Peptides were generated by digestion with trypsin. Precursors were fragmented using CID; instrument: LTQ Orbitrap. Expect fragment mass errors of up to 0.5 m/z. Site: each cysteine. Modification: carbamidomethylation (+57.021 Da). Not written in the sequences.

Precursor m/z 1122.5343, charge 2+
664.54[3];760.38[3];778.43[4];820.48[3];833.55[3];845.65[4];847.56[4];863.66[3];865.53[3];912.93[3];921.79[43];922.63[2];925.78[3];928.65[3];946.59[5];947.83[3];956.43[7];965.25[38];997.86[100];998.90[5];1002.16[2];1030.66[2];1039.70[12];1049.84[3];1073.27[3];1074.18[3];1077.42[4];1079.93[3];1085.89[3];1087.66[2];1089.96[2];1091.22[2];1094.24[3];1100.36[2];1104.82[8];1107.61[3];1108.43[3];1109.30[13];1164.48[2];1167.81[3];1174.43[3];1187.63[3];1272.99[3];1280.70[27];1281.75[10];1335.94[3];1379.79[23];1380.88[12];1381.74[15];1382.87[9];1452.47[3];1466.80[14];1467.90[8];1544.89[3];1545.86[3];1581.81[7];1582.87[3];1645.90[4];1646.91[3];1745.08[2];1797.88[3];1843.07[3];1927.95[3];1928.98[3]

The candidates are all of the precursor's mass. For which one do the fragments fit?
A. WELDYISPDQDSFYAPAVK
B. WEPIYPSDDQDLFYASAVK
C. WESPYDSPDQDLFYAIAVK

The answer is WESPYDSPDQDLFYAIAVK, option C. b and y ions matched in the spectrum: 5 for A, 4 for B and 13 for C.

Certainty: probable
Ions assigned:
664.54 y6
1039.70 y9
1167.81 y10
1379.79 y12
1466.80 y13
1581.81 y14
1745.08 y15
921.79 y16 2+
965.25 y17 2+
778.43 b6
865.53 b7
1077.42 b9
1927.95 b16
760.38 b6-H2O
847.56 b7-H2O
1187.63 b10-H2O
1797.88 b15-NH3
1380.88 y12 iso1
1467.90 y13 iso1
1582.87 y14 iso1